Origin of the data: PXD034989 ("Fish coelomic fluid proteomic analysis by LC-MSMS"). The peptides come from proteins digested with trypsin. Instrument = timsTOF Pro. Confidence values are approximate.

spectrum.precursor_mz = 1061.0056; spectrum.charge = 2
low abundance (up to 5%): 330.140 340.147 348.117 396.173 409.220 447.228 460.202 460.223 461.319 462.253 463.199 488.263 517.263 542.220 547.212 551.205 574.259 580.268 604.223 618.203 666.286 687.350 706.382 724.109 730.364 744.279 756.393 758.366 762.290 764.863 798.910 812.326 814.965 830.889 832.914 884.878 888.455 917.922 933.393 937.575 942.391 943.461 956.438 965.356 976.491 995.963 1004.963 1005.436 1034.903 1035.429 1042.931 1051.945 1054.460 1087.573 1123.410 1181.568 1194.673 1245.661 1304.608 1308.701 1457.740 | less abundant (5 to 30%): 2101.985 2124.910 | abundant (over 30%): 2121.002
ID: IWC(cam)FGPDGTGPNLLMDVTK
ID confidence: probable
Calculated mass: 2120.0071 Da
Precursor error: -4.9 ppm
Explained intensity: 6%
Cleavages seen: 7 of 18
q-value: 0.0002
Explained peaks: 462.253 is y4, 706.382 is y6, 1087.573 is y10, 1245.661 is y12, 1457.740 is y14, 460.202 is b3, 933.393 is b8, 995.963 is y18-17^2